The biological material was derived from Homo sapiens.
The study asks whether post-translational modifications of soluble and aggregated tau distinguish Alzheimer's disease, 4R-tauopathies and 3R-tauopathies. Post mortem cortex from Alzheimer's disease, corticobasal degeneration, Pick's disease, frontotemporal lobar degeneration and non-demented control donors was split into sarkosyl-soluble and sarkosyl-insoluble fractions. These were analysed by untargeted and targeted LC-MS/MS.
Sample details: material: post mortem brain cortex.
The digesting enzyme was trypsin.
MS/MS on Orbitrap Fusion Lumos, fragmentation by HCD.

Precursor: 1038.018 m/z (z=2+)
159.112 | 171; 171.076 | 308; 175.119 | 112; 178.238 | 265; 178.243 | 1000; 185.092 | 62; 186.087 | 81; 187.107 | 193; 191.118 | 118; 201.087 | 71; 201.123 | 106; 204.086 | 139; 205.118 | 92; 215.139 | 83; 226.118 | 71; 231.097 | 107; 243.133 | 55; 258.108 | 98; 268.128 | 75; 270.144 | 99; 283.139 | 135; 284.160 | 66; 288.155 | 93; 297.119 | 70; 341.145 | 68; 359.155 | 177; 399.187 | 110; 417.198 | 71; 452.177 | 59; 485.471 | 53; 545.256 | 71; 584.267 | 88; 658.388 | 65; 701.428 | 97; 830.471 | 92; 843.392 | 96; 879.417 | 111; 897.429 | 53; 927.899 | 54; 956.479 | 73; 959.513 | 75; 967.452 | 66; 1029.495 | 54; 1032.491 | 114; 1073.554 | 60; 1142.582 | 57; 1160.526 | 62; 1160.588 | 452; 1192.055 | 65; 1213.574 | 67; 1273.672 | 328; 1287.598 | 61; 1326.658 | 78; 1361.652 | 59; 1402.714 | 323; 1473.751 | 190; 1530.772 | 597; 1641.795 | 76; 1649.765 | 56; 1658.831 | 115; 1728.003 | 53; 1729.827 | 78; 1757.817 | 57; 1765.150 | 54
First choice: SVTEQGAELSNEERNLLSV (high)
Formula: C85H143N25O35
Theoretical neutral mass: 2074.0178 Da
Matched intensity: 57%
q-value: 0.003
Termini: one end was not made by the enzyme
Matched peaks:
159.112 | 171 <a2>; 171.076 | 308 <n/a>; 175.119 | 112 <n/a>; 178.238 | 265 <n/a>; 178.243 | 1000 <n/a>; 185.092 | 62 <n/a>; 186.087 | 81 <QG internal>; 187.107 | 193 <b2>; 191.118 | 118 <n/a>; 201.087 | 71 <AE internal>; 201.123 | 106 <VT internal>; 204.086 | 139 <n/a>; 205.118 | 92 <y2>; 215.139 | 83 <EL-CO internal>; 226.118 | 71 <n/a>; 231.097 | 107 <TE internal>; 243.133 | 55 <EL internal>; 258.108 | 98 <EQ internal>; 268.128 | 75 <n/a>; 270.144 | 99 <b3-H2O>; 283.139 | 135 <n/a>; 284.160 | 66 <n/a>; 288.155 | 93 <b3>; 297.119 | 70 <n/a>; 341.145 | 68 <TEQ-H2O internal>; 359.155 | 177 <TEQ internal>; 399.187 | 110 <b4-H2O>; 417.198 | 71 <b4>; 452.177 | 59 <n/a>; 485.471 | 53 <n/a>; 545.256 | 71 <b5>; 584.267 | 88 <b6-H2O>; 658.388 | 65 <n/a>; 701.428 | 97 <y6>; 830.471 | 92 <y7>; 843.392 | 96 <n/a>; 879.417 | 111 <b16^2+>; 897.429 | 53 <b9-H2O>; 927.899 | 54 <n/a>; 956.479 | 73 <n/a>; 959.513 | 75 <y8>; 967.452 | 66 <n/a>; 1029.495 | 54 <precursor-NH3^2+>; 1032.491 | 114 <n/a>; 1073.554 | 60 <y9>; 1142.582 | 57 <y10-H2O>; 1160.526 | 62 <n/a>; 1160.588 | 452 <y10>; 1192.055 | 65 <n/a>; 1213.574 | 67 <n/a>; 1273.672 | 328 <y11>; 1287.598 | 61 <n/a>; 1326.658 | 78 <n/a>; 1361.652 | 59 <n/a>; 1402.714 | 323 <y12>; 1473.751 | 190 <y13>; 1530.772 | 597 <y14>; 1641.795 | 76 <y15-NH3>; 1649.765 | 56 <n/a>; 1658.831 | 115 <y15>; 1728.003 | 53 <n/a>; 1729.827 | 78 <a16>; 1757.817 | 57 <b16>; 1765.150 | 54 <n/a>